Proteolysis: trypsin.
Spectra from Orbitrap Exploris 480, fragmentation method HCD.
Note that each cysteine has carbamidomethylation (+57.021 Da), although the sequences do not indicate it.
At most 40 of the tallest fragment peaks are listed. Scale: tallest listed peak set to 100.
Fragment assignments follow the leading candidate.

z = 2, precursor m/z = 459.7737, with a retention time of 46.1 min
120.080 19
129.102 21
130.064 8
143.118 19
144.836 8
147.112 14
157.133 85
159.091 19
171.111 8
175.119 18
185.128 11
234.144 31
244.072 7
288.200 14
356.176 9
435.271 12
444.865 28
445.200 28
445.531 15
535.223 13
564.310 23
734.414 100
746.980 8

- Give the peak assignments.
  175.119 (y(1) +R); 288.200 (y(2) +I); 435.271 (y(3) +F); 564.310 (y(4) +E); 734.414 (y(6) +GI); 185.128 (b(2) +AI); 157.133 (a(2)); 143.118 (internal-IG-CO); 171.111 (internal-IG); 120.080 (immonium F)

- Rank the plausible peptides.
  AIGIEFIR
Confidence: secure, 99%

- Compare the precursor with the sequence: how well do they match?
  The calculated m/z comes out at 459.7740, for an error of -0.7 ppm.

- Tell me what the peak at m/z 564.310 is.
  The peak at m/z 564.310 is the ion y(4), which here means the last 4 residues (EFIR), charge 1+.

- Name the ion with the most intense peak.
  The ion y(6) accounts for m/z 734.414: the last 6 residues (GIEFIR), charge 1+.